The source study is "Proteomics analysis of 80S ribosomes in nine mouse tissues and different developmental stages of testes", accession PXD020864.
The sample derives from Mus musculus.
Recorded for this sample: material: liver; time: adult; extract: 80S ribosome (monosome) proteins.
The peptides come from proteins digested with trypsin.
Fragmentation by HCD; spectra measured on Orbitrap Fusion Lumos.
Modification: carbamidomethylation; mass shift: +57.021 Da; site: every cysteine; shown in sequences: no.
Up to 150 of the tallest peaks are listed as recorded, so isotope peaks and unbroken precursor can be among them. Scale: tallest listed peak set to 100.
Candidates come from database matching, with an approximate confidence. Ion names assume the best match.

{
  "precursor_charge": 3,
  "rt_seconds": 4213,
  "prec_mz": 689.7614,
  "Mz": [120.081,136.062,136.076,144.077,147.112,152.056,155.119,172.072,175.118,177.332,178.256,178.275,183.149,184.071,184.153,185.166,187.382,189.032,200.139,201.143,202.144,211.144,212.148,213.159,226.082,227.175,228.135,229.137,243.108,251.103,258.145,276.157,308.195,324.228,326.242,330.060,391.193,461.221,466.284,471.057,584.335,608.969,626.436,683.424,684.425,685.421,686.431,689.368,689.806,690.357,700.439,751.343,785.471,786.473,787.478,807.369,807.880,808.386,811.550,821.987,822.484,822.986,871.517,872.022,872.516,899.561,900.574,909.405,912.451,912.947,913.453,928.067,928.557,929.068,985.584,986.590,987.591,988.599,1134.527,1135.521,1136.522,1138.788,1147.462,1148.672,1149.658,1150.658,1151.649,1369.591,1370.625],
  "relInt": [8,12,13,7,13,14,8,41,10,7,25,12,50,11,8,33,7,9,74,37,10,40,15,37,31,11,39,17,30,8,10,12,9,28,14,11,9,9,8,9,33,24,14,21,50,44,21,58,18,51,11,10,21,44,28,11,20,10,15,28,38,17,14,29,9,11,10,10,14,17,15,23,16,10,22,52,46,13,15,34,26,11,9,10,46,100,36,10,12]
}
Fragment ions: 147.112 -> y1 +K, 626.436 -> y5, 811.550 -> y7 +GK, 700.439 -> y12^2, 821.987 -> y15^2 +GAD, 871.517 -> y16^2 +V, 928.067 -> y17^2 +L, 213.159 -> b2 +VL, 326.242 -> b3 +L, 200.139 -> y3-NH3^2, 185.166 -> a2, 120.081 -> immonium F, 822.484 -> y15^2 13C, 822.986 -> y15^2 13C2
Potential peptides:
1) VLLVGADNFTLLGKPLLRK (90%)
PTMs: none
Molecular formula: C97H167N25O24
Calculated mass: 2066.2616 Da
Mass error: +0.4 ppm
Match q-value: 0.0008
Protein: Large ribosomal subunit protein bL21m (Mrpl21, Q9D1N9)
Organism: Mus musculus
Measured neutral mass: 2066.262 Da